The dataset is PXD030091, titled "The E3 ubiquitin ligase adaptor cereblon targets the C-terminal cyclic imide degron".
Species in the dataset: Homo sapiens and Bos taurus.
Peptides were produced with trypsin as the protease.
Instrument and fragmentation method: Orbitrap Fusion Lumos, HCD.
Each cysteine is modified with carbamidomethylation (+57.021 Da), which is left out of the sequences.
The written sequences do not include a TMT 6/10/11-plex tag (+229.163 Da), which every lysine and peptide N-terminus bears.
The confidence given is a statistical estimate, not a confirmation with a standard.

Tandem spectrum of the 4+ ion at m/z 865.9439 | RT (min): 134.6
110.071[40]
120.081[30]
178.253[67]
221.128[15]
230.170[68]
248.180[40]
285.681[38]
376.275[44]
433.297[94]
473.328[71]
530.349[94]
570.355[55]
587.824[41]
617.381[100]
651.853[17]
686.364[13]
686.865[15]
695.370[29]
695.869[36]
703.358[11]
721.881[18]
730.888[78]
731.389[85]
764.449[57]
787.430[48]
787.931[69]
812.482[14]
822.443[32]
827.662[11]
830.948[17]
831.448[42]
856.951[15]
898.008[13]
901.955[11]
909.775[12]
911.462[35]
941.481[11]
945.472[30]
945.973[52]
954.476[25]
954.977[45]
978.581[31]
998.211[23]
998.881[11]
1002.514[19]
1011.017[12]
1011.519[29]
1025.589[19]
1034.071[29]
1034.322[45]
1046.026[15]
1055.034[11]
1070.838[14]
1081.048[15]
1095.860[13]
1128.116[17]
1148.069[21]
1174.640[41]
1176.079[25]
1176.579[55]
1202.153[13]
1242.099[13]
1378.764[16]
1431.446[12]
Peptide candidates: {"YRLPSNVDQ[Deamidated]SALSCSLSADGMLTFSGPK": "60%", "none of these": "40%"}
Peaks accounted for:
ion	m/z
y4	617.381
y3	530.349
b11++	731.389
y2	473.328
b12++	787.931
intact tag	230.170
y5	764.449
b20++	1176.579
b15-H2O++	945.973
b15++	954.977
y1	376.275
b13++	831.448
b8	1174.640
b8++	587.824
b10++	695.869
b14++	911.462
b13-H2O++	822.443
y7	978.581
F immonium	120.081
b16++	1011.519
b19++	1148.069
b16-H2O++	1002.514
b17-H2O++	1046.026
b10-H2O++	686.865
b21++	1242.099
b17++	1055.034